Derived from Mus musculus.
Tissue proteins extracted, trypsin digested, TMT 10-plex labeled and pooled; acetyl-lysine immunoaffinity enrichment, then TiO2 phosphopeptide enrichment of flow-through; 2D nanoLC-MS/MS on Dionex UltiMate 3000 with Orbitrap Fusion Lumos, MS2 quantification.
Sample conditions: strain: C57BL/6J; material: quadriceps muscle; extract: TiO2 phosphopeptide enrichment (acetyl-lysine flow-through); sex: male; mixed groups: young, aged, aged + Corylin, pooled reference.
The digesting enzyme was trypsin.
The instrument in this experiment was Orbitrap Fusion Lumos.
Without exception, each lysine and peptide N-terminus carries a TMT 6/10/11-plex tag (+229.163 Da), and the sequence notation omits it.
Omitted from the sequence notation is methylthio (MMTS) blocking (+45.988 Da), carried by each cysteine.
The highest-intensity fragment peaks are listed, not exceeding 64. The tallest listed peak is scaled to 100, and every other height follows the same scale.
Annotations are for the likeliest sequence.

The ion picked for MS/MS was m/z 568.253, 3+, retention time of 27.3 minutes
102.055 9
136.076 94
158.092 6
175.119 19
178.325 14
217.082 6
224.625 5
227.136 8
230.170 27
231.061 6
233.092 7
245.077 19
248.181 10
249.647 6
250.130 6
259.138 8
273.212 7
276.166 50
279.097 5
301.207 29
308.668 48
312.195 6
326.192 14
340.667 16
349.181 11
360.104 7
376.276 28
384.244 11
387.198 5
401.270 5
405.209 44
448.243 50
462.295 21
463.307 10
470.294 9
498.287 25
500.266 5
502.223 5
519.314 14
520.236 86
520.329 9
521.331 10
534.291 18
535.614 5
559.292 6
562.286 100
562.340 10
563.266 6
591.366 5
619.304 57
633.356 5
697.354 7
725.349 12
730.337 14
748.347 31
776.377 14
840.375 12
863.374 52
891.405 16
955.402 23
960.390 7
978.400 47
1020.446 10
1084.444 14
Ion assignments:
ion	m/z
y1+ +R	175.119
y2+ +T	276.166
y3+ +E	405.209
y4+ +D	520.236
y5+ +V	619.304
y6+ +E	748.347
y7+ +D	863.374
y8+ +D	978.400
b1+ +A	301.207
b2+ +M[Oxidation]	448.243
b3+ +N	562.286
b4+ +Y	725.349
b5+ +D	840.375
b6+ +D	955.402
b7+ +E	1084.444
y1-NH3+	158.092
y2-NH3+	259.138
y3-H2O+	387.198
y4-H2O+	502.223
y6-H2O+	730.337
y8-H2O+	960.390
b2-CH4SO+	384.244
b3-CH4SO+	498.287
b5-CH4SO+	776.377
b6-CH4SO+	891.405
b7-CH4SO+	1020.446
a1+	273.212
a3+	534.291
a4+	697.354
internal-DE-CO	217.082
internal-DD	231.061
internal-DE	245.077
internal-YD	279.097
internal-DDE	360.104
imm(E)	102.055
imm(Y)	136.076
intact tag	230.170
Top candidate: AM[Oxidation]NYDDEVDETR - almost certain
PTMs: oxidation on M2
Bond coverage: 11 of 11
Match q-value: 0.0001
Protein match: Titin (Ttn, A2ASS6)
Position in protein: 33010-33021
Species: Mus musculus